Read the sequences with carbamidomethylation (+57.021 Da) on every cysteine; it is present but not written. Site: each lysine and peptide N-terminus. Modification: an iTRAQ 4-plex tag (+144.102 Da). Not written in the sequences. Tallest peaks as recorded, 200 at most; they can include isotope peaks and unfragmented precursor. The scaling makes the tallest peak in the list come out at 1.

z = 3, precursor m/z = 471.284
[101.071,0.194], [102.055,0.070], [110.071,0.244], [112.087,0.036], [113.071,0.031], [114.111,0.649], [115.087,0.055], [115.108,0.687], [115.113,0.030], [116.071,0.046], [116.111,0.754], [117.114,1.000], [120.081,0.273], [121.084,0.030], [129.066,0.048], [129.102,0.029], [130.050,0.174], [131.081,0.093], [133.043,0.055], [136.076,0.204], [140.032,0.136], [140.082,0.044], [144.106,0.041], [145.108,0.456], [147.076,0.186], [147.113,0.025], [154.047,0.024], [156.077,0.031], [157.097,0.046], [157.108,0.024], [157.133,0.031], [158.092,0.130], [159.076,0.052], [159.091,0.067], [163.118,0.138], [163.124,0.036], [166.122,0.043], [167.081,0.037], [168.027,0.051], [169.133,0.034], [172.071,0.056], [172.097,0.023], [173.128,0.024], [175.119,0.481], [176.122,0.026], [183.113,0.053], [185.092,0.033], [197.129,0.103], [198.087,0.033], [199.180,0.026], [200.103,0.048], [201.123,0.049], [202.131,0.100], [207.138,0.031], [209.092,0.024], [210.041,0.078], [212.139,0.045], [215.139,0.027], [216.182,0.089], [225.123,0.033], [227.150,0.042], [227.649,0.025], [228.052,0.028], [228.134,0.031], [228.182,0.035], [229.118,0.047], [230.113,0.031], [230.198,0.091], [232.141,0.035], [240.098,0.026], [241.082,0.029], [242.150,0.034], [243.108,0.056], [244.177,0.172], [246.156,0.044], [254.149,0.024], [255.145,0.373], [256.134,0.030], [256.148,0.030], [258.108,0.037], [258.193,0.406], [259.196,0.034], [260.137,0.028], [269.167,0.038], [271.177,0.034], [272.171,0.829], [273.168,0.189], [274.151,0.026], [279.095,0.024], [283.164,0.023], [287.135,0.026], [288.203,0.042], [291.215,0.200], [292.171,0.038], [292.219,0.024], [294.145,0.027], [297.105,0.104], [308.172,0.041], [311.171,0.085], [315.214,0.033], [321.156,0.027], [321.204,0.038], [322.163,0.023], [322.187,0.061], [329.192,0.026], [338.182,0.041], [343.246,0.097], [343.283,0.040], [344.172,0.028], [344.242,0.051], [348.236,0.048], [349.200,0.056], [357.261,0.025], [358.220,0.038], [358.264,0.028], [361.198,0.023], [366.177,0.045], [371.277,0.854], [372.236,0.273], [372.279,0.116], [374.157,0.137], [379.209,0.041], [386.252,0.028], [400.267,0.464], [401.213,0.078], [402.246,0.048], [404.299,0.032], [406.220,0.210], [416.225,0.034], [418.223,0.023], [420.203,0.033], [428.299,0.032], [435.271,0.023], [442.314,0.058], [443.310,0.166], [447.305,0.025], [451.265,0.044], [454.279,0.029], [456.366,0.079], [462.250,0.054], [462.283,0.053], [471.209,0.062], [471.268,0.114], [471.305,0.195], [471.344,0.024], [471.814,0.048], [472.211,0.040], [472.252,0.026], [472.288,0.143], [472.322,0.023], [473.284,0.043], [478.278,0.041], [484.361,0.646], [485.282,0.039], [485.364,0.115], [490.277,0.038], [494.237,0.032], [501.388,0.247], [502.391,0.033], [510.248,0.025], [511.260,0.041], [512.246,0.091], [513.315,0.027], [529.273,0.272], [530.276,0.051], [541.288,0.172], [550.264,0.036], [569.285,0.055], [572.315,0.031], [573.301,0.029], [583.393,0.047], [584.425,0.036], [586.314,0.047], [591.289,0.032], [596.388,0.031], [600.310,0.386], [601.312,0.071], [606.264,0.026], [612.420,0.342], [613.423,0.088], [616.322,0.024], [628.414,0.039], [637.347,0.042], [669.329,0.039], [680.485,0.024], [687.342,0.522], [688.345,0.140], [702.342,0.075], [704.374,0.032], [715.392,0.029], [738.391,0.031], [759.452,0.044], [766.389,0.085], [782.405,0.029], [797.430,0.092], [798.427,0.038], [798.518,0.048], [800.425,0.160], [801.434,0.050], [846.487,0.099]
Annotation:
- y1 +R, 175.12
- y2 +P, 272.17
- y3 +E, 401.21
- y4 +Q, 529.27
- y5 +A, 600.31
- y6 +S, 687.34
- y6²⁺, 344.17
- y7 +L, 800.43
- b1 +I, 258.19
- b2 +I, 371.28
- b3 +I, 484.36
- b4 +Q, 612.42
- y1-H2O, 157.11
- y1-NH3, 158.09
- y2-NH3, 255.15
- y4-H2O, 511.26
- y4-NH3, 512.25
- y4-H2O²⁺, 256.13
- y6-H2O, 669.33
- a1, 230.20
- a2, 343.28
- a3, 456.37
- a4, 584.43
- internal SA-CO, 131.08
- internal SA, 159.08
- internal LS-CO, 173.13
- internal LS-H2O, 183.11
- internal AQ, 200.10
- internal LS, 201.12
- internal QE-CO, 230.11
- internal QE-H2O, 240.10
- internal IQ, 242.15
- internal QE, 258.11
- internal SAQ, 287.14
- immonium Q, 101.07
- immonium E, 102.06
- immonium R-NH3, 112.09
- intact tag, 145.11
- reporter ion, 114.11
- reporter ion, 115.11
- reporter ion, 115.11
- reporter ion, 116.11
- reporter ion, 117.11
- y1 iso1, 176.12
- y2-NH3 iso1, 256.15
- b1 iso1, 259.20
- b2 iso1, 372.28
- b3 iso1, 485.36
- y4 iso1, 530.28
- y5 iso1, 601.31
- b4 iso1, 613.42
- y6 iso1, 688.35
- y7 iso1, 801.43
Peptide call: IIIQLSAQEPR
Est. probability: 0.99
Chemical formula: C60[13C]3H110N17[15N]O18
Calculated monoisotopic mass: 1410.8316 Da
Intensity explained: 54%
Cleavages seen: 10 of 10
Organism: Mus musculus

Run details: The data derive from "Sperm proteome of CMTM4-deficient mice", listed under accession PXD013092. Organism(s): Mus musculus. Recorded for this sample: material: sperm; itraq mix: Cmtm4 knockout and wild type. Protein digestion was performed with trypsin. Analysis was carried out on Q Exactive.